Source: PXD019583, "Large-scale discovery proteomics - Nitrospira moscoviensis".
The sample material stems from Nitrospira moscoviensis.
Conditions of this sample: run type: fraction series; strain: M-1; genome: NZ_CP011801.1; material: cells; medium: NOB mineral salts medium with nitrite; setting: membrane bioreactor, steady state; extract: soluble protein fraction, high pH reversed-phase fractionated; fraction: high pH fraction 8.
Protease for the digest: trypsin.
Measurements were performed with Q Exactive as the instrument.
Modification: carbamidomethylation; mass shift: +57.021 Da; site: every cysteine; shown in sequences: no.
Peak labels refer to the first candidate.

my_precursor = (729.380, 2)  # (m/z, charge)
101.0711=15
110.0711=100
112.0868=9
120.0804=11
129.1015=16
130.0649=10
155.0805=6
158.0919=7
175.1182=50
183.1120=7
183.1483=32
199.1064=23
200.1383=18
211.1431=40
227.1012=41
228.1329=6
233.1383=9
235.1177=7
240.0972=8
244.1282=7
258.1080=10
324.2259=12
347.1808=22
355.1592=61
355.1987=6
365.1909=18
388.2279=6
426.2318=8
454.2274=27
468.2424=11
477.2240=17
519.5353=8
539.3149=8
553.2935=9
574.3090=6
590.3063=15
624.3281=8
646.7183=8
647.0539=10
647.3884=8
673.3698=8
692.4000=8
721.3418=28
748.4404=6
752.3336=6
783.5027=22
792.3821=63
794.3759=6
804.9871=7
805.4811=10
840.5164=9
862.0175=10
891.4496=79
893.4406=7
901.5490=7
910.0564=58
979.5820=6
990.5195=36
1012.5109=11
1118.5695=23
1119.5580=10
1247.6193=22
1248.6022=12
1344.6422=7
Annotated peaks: y1 +R (175.1182), y4 +ACA (477.2240), y5 +L (590.3063), y6 +M (721.3418), y7 +A (792.3821), y8 +V (891.4496), y9 +V (990.5195), y10 +Q (1118.5695), y11 +E (1247.6193), b2 +IP (211.1431), b4 +EQ (468.2424), y1-17 (158.0919), a2 (183.1483), internal-PEQ (355.1592), internal-PEQV (454.2274), internal-PEQVV (553.2935), internal-PEQVVA (624.3281), immonium Q (101.0711), immonium R-17 (112.0868)
Shortlist:
1. IPEQVVAMLACAR | confident, 99%
Mods: only the fixed ones
Calculated mass: 1456.7530 Da
Measured neutral mass: 1456.745 Da
Residues whose order the peaks leave open: I1-P2, A10-A12